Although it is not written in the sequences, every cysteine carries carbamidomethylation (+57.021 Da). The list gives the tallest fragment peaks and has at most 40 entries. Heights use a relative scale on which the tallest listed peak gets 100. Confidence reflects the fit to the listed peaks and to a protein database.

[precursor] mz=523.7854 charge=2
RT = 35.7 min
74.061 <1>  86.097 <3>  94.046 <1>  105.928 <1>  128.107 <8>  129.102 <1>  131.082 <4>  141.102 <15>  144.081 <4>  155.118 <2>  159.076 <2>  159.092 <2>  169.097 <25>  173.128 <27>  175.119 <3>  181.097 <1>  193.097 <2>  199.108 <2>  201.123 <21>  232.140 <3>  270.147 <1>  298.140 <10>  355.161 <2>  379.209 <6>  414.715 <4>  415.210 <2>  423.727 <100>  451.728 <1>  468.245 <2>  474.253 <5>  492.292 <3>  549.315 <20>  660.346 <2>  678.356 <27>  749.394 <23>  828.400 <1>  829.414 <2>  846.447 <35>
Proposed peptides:
#1 VTPAEGLFGR (99%)
Modified residues: none; Monoisotopic mass: 1045.5556 Da; Error: +0.6 ppm; Share of listed intensity explained: 91%; Backbone bonds with an ion: 9 of 9; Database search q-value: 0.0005; From protein: Uncharacterized protein (PSYICH_LOCUS2143, A0A9P0CI49); Location: 192-201; Species: Psylliodes chrysocephalus; Measured neutral mass: 1045.556 Da
Fragment assignments:
- 74.06: immonium T
- 86.10: immonium L/I
- 141.10: internal-PA-CO
- 169.10: internal-PA
- 173.13: a2+
- 175.12: y1+
- 181.10: internal-TP-H2O
- 199.11: internal-TP
- 201.12: b2+
- 232.14: y2+
- 270.15: internal-TPA
- 298.14: internal-PAE
- 355.16: internal-PAEG
- 379.21: y3+
- 415.21: y8-NH3++
- 423.73: y8++
- 468.25: internal-PAEGL
- 474.25: y9++
- 492.29: y4+
- 549.32: y5+
- 660.35: y6-H2O+
- 678.36: y6+
- 749.39: y7+
- 829.41: y8-NH3+
- 846.45: y8+

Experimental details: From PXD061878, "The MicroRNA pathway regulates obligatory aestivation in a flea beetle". The specimen is from Psylliodes chrysocephalus. Proteins were proteolysed with trypsin. Acquired on Q Exactive with HCD.